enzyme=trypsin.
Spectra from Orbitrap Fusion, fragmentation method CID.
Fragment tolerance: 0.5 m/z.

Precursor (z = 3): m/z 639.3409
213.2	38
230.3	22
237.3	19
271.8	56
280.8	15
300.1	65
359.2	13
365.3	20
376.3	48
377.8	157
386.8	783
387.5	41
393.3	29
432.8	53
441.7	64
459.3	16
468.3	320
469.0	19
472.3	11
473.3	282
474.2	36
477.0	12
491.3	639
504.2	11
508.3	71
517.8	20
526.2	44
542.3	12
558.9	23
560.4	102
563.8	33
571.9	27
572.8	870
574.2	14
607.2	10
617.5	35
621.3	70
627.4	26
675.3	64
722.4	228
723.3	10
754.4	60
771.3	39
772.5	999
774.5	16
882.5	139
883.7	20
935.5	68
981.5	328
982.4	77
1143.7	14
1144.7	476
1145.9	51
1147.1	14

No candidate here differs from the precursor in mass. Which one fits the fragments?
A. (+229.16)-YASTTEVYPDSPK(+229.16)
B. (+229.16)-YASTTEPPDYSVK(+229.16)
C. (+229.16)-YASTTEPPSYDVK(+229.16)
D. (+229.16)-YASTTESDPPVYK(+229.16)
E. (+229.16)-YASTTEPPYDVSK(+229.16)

(+229.16)-YASTTEVYPDSPK(+229.16), option A.

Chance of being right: 99%
Fragment matches:
376.3 y1
473.3 y2
560.4 y3
675.3 y4
772.5 y5
386.8 y5++
935.5 y6
468.3 y6++
393.3 b1
882.5 b6
441.7 b6++
981.5 b7
491.3 b7++
1144.7 b8
572.8 b8++
621.3 b9++
722.4 b11++
432.8 b6-H2O++
563.8 b8-H2O++
474.2 y2 13C
883.7 b6 13C
982.4 b7 13C
1145.9 b8 13C